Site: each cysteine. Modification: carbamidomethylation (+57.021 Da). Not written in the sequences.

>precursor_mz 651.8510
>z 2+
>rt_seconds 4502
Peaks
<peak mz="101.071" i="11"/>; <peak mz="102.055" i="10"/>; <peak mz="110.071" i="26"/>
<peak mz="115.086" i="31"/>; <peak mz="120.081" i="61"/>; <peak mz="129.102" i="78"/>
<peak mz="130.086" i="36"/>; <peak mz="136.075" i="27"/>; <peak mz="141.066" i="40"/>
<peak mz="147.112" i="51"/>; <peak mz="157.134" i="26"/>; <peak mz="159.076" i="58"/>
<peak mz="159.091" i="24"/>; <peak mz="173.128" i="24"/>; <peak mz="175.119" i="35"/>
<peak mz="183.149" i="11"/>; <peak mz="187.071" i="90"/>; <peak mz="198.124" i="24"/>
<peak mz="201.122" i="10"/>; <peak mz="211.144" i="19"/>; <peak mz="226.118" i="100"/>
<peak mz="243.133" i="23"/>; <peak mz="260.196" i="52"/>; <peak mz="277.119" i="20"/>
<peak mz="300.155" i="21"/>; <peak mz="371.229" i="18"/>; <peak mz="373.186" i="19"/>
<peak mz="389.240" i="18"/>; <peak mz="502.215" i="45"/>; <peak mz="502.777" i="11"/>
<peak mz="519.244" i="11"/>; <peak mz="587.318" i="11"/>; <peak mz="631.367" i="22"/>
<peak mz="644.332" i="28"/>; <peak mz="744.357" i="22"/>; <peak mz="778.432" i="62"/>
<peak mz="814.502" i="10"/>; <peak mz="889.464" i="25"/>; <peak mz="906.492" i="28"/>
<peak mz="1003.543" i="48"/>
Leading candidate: GEIPQFEIELK 0.65; or GELPQFEIELK 0.30
Marked peaks (first sequence):
int. PQ	226.118
b2	187.071
y1-H2O	129.102
y6	778.432
immonium F	120.081
a2	159.076
y2	260.196
y1	147.112
y8	1003.543
y1-NH3	130.086
y7	906.492
y7-NH3	889.464
int. PQ-CO	198.124
int. EI	243.133
int. PQFEIE	744.357
y5	631.367
b3	300.155
int. FE	277.119
int. PQF	373.186
int. IP	211.144
y3	389.240
y3-H2O	371.229
int. FEIE	519.244
immonium Q	101.071
int. IP-CO	183.149
immonium E	102.055

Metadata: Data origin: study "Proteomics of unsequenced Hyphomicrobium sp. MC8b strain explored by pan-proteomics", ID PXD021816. The sample was obtained from Hyphomicrobium sp. MC8b. Experimental condition: strain: MC8b; material: cells; medium: mineral minimal medium; time: exponential phase; genome: PRJEB40967. Digestion: trypsin. Instrument used: Q Exactive HF.